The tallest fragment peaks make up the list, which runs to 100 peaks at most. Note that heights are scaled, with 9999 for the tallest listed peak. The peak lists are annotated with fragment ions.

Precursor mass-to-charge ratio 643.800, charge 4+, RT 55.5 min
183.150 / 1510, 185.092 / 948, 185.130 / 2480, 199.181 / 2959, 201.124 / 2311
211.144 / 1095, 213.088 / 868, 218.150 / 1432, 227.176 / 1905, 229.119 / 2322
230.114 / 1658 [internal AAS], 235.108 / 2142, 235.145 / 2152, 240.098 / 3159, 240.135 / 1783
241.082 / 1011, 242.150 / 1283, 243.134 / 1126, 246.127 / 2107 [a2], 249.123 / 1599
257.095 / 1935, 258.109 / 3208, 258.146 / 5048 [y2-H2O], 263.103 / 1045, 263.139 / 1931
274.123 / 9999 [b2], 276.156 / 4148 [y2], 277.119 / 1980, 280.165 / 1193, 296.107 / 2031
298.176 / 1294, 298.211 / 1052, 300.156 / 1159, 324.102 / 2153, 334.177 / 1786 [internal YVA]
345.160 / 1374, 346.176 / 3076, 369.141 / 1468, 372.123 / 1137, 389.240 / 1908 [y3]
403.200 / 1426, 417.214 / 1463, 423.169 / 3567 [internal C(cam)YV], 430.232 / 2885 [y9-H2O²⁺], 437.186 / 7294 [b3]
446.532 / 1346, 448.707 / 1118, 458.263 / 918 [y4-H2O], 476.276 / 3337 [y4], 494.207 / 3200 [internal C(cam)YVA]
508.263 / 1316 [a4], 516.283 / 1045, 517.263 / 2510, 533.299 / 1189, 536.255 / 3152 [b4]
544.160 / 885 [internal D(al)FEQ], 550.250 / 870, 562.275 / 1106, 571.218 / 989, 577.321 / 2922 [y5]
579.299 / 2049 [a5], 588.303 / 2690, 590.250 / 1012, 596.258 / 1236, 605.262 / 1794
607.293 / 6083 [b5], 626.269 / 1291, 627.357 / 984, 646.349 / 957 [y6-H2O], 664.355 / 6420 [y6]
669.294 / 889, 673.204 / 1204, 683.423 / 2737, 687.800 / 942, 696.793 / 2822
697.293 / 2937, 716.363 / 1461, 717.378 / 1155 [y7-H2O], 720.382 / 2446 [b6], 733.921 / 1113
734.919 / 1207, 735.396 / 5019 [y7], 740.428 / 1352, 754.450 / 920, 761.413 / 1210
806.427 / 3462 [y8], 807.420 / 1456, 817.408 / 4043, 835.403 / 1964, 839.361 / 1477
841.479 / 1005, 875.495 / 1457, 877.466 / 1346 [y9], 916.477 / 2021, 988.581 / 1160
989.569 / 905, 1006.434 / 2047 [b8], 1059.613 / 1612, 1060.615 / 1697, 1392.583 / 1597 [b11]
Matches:
  LC(cam)YVALDFEQEMATAAASTSLEK with an aluminium ion in place of three protons (+23.958 Da) (unlocalised) | probable, 90%
Observed mass: 2571.171 Da

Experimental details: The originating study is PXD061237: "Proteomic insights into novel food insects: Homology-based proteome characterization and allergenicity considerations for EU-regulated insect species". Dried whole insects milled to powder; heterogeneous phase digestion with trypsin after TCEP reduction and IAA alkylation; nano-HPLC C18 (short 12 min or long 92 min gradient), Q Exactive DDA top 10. Recorded for this sample: material: dried whole insect powder. The enzyme used for digestion was trypsin. Analysis was carried out on Q Exactive HF.